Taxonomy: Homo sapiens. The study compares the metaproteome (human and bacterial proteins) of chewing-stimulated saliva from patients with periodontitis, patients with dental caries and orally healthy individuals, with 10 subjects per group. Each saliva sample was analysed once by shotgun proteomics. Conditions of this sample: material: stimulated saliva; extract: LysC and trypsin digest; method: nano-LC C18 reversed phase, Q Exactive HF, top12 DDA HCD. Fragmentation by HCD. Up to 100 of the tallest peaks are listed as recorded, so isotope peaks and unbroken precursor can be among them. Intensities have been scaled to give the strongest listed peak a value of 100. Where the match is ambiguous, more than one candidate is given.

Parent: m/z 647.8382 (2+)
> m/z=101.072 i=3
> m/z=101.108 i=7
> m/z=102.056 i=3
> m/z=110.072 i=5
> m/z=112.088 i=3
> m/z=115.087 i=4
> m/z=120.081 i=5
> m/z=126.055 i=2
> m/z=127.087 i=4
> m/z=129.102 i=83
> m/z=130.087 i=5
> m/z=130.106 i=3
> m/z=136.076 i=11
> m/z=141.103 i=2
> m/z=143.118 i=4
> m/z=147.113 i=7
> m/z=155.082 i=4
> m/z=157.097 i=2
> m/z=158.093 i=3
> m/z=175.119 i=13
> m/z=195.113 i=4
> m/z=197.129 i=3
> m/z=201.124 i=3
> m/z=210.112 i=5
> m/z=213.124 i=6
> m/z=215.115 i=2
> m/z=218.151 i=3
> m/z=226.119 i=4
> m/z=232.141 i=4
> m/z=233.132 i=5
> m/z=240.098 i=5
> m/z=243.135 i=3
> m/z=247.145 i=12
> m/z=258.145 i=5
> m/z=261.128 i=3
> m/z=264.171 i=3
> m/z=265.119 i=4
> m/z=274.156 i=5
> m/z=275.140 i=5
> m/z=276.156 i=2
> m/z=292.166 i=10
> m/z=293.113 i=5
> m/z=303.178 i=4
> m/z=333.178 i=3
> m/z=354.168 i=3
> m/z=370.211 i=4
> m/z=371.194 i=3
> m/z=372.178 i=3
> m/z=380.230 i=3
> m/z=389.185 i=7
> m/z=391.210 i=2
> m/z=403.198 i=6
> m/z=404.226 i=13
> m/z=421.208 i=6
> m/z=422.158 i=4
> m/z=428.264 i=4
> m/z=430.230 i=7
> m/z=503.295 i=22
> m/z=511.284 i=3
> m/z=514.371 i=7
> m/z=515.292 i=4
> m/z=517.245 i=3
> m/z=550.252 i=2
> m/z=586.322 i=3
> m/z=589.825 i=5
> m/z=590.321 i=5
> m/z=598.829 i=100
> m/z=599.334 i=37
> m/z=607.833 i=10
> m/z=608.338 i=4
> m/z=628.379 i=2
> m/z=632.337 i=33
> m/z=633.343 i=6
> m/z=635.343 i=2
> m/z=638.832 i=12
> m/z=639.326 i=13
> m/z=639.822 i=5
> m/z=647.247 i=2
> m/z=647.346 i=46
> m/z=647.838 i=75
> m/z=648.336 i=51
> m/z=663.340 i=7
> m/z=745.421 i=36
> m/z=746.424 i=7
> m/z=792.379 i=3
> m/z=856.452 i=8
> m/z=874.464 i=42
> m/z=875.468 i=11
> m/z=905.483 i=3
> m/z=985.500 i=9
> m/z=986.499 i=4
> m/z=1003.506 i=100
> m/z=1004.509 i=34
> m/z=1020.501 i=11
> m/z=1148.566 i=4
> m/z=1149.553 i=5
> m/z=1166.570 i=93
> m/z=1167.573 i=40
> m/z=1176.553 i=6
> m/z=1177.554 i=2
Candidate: KYEELQ[Deamidated]VTAGR
Posterior probability: 99%
Competing matches: none close
Modified residues: deamidation on Q6 | Chemical formula: C56H91N15O20 | Calculated monoisotopic mass: 1293.6565 Da | Bonds covered: 10 of 10 | Measured neutral mass: 1293.662 Da | Order not fixed by the main ion series: none
Annotated peaks: 1003.506 -> y9, 1166.570 -> y10, 647.838 -> precursor²⁺, 648.336 -> precursor²⁺ 13C, 874.464 -> y8, 1167.573 -> y10 13C, 745.421 -> y7, 1004.509 -> y9 13C, 632.337 -> y6, 503.295 -> y5, 639.326 -> precursor-NH3²⁺, 175.119 -> y1, 404.226 -> y4, 638.832 -> precursor-H2O²⁺, 875.468 -> y8 13C, 136.076 -> Imm-Y, 292.166 -> b2, 985.500 -> y9-H2O, 856.452 -> y8-H2O, 746.424 -> y7 13C, 663.340 -> b5, 101.108 -> a1, 403.198 -> b3-H2O, 421.208 -> b3, 633.343 -> y6 13C, 274.156 -> b2-H2O, 639.822 -> precursor-NH3²⁺ 13C, 275.140 -> b2-NH3, 1149.553 -> y10-NH3, 293.113 -> YE internal, 422.158 -> YEE internal, 303.178 -> y3, 265.119 -> YE-CO internal, 1148.566 -> y10-H2O, 232.141 -> y2, 986.499 -> y9-H2O 13C, 243.135 -> EL internal, 158.093 -> y1-NH3, 372.178 -> EEL internal, 264.171 -> a2, 792.379 -> b6, 201.124 -> VT internal, 102.056 -> Imm-E, 354.168 -> EEL-H2O internal, 112.088 -> Imm-R-NH3, 550.252 -> b4, 635.343 -> a5, 215.115 -> y2-NH3